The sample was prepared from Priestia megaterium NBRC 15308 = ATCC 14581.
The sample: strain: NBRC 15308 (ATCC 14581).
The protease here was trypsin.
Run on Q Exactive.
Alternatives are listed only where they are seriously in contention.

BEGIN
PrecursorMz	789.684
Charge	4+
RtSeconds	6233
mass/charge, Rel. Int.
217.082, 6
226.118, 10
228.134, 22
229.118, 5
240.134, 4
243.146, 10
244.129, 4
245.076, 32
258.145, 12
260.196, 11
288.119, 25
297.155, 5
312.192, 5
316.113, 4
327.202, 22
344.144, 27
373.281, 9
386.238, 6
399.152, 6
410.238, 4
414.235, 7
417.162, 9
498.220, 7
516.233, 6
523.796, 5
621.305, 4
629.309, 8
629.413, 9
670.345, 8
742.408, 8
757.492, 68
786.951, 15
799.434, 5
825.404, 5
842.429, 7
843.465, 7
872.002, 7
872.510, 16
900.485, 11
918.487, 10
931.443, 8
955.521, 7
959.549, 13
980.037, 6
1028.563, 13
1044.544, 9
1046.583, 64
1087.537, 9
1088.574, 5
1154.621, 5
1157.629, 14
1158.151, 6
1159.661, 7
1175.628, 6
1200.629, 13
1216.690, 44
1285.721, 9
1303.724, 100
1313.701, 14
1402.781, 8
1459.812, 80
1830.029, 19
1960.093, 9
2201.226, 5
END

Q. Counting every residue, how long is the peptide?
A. Residue count: 30.

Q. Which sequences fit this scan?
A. {"TADEVLNVLNKESGLLGVSGISSDLRDLIK": "very strong"}

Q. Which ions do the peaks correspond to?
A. 260.196 y2, 373.281 y3, 757.492 y6, 872.510 y7, 959.549 y8, 1046.583 y9, 523.796 y9++, 1159.661 y10, 1216.690 y11, 1303.724 y12, 1402.781 y13, 1459.812 y14, 786.951 y15++, 872.002 y17++, 1830.029 y18, 980.037 y19++, 2201.226 y21, 288.119 b3, 417.162 b4, 516.233 b5, 629.309 b6, 842.429 b8, 955.521 b9, 1028.563 y9-H2O, 1285.721 y12-H2O, 399.152 b4-H2O, 498.220 b5-H2O, 825.404 b8-NH3, 918.487 b18-NH3++, 217.082 int ES, 226.118 int GVS-H2O, 228.134 int LN, 229.118 int EV, 240.134 int KE-H2O, 243.146 int NK, 244.129 int GVS, 245.076 int DE, 258.145 int KE, 316.113 int ADE, 327.202 int VLN, 344.144 int DEV

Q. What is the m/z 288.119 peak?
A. That's b3 at m/z 288.119, in other words the first 3 residues (TAD), charge 1+.

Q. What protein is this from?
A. Acetate kinase (ackA, A0A0B6ANN3), residues 258 to 287.

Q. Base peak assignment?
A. mz=1303.724; ion=y12; description=the last 12 residues (SGISSDLRDLIK), charge 1+